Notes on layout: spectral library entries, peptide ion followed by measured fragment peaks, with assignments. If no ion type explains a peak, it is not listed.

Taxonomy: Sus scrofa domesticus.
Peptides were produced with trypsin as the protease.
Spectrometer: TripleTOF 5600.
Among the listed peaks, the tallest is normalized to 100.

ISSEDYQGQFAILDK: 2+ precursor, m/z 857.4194
129.104,3 (y1-H2O)
136.074,6 (imm(Y))
173.127,5 (a2)
183.113,5 (b2-H2O)
189.089,5 (SE-CO internal)
199.070,10 (SE-H2O internal)
201.123,12 (b2)
217.082,7 (SE internal)
262.139,22 (y2)
270.143,9 (b3-H2O)
332.110,20 (SED internal)
333.155,6 (GQF internal)
375.222,43 (y3)
404.192,12 (GQFA internal)
417.203,6 (b4)
419.141,14 (SSED internal)
488.309,26 (y4)
514.218,6 (b5-H2O)
532.234,11 (b5)
559.351,17 (y5)
695.284,7 (b6)
706.418,29 (y6)
748.358,4 (y13-H2O^2)
800.885,6 (y14^2)
823.356,8 (b7)
834.483,12 (y7)
874.465,5 (y8-NH3)
891.496,100 (y8)
1001.540,4 (y9-H2O)
1002.528,21 (y9-NH3)
1008.417,6 (b9)
1019.553,51 (y9)
1182.621,36 (y10)
1209.515,2 (b11-NH3)
1280.630,4 (y11-NH3)
1297.646,47 (y11)
1339.603,11 (b12)
1408.682,3 (y12-H2O)
1426.679,15 (y12)
1452.720,2 (b13)
1495.677,3 (y13-H2O)
Posterior probability: 99%

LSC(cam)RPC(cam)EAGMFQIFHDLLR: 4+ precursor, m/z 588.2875
104.054,8 (imm(M))
110.072,4 (imm(H))
120.080,26 (imm(F))
173.127,12 (a2)
175.118,7 (y1)
201.122,6 (b2)
288.203,11 (y2)
327.196,11 (y5^2)
343.140,4 (b3-H2O)
401.290,26 (y3)
404.173,15 (SC(cam)R internal)
452.194,6 (b7^2)
457.274,5 (y7^2)
516.226,4 (b9^2)
516.318,26 (y4)
521.291,9 (y8^2)
584.037,7 (precursor-NH3^4)
594.834,17 (y9^2)
653.373,66 (y5)
655.275,4 (b11^2)
717.352,41 (y17^3)
774.344,10 (b6)
788.914,5 (y13^2)
800.441,100 (y6)
875.381,7 (a7)
903.369,11 (b7)
913.522,60 (y7)
917.444,8 (y15^2)
1023.572,4 (y8-H2O)
1024.568,6 (y8-NH3)
1031.433,11 (b9)
1041.582,38 (y8)
1162.474,10 (b10)
1171.620,4 (y9-NH3)
1188.661,18 (y9)
1319.694,6 (y10)
1376.713,19 (y11)
1419.602,3 (b12-H2O)
1437.610,4 (b12)
1447.760,10 (y12)
2237.046,81 (y18)
Posterior probability: 99%

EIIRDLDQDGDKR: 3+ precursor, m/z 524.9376
215.135,55 (a2)
238.136,27 (y4^2)
243.137,27 (b2)
303.213,84 (y2)
512.320,41 (b4)
518.928,87 (precursor-H2O^3)
590.288,55 (y5)
627.341,55 (b5)
657.337,68 (y11-NH3^2)
718.359,45 (y6)
722.375,55 (y12^2)
855.453,100 (b7)
Posterior probability: 99%

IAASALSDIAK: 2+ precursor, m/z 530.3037
157.133,18 (a2)
185.128,31 (b2)
230.114,5 (AAS internal)
256.167,13 (b3)
325.184,7 (b4-H2O)
414.231,7 (b5)
438.251,8 (y9^2)
446.261,13 (y4)
521.306,8 (precursor-H2O^2)
533.295,23 (y5)
646.377,25 (y6)
717.420,21 (y7)
804.447,46 (y8)
875.489,100 (y9)
913.509,3 (b10)
928.495,8 (y10-H2O)
946.512,66 (y10)
Posterior probability: 99%